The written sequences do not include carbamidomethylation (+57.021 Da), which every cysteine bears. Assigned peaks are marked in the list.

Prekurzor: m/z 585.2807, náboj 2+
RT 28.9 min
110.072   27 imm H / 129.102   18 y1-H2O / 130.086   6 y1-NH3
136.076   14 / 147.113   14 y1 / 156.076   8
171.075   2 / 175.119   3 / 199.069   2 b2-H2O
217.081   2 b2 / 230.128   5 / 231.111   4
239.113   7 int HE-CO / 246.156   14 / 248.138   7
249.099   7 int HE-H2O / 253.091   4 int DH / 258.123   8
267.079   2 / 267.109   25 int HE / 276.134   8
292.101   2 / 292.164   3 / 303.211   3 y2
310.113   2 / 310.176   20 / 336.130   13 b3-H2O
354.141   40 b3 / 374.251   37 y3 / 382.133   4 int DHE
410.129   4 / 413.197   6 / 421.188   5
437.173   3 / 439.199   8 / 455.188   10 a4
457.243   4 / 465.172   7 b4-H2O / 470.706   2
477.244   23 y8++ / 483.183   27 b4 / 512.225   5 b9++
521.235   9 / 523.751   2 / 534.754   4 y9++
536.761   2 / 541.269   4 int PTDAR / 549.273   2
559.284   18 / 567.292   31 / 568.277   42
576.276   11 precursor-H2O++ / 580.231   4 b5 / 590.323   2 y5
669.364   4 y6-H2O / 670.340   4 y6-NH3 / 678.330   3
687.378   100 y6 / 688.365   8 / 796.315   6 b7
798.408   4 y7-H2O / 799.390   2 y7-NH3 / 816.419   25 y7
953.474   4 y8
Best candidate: TDHEPTDARK
How sure: 99%
Mods: none
Calculated monoisotopic mass: 1168.5473 Da
Share of listed intensity explained: 64%
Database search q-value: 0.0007
Protein match: Glutamyl aminopeptidase (Enpep, P16406)
Location: 212-221
Species: Mus musculus
Precursor neutral mass: 1168.547 Da
Termini: one end was not made by the enzyme
Order not shown by the fragments: T6-D7

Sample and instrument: The sample comes from Mus musculus. The sample: genotype: wild type; material: kidney; extract: integral membrane fraction (carbonate-extracted); time: adult. Digestion was done with trypsin.